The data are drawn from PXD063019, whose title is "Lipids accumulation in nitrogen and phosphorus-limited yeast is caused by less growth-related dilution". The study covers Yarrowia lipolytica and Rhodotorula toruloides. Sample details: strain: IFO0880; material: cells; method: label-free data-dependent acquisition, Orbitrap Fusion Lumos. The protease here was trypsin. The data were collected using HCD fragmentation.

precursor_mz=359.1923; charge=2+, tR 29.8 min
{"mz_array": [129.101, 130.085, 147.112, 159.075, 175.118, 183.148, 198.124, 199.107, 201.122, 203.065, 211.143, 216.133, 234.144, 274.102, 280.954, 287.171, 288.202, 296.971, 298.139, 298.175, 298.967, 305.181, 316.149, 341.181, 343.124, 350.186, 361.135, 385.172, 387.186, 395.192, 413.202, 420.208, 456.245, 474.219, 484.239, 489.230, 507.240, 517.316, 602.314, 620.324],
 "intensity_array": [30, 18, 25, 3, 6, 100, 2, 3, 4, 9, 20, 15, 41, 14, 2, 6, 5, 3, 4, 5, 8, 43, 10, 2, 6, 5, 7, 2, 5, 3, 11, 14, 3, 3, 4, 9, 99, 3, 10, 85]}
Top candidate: PLSDASK
Probability correct: 99%
Monoisotopic mass: 716.3705 Da | Matched intensity: 93% | Bonds covered: 6 of 6 | Termini: one end was not made by the enzyme | Order not shown by the fragments: none
Peak identities:
147.112 → y1
234.144 → y2
305.181 → y3
420.208 → y4
507.240 → y5
620.324 → y6
211.143 → b2
298.175 → b3
413.202 → b4
484.239 → b5
129.101 → y1-18
130.085 → y1-17
216.133 → y2-18
287.171 → y3-18
489.230 → y5-18
602.314 → y6-18
395.192 → b4-18
183.148 → a2
456.245 → a5
350.186 → precursor-18^2+
159.075 → internal AS
201.122 → internal LS
203.065 → internal SD
274.102 → internal SDA
298.139 → internal LSD-18
316.149 → internal LSD
361.135 → internal SDAS
387.186 → internal LSDA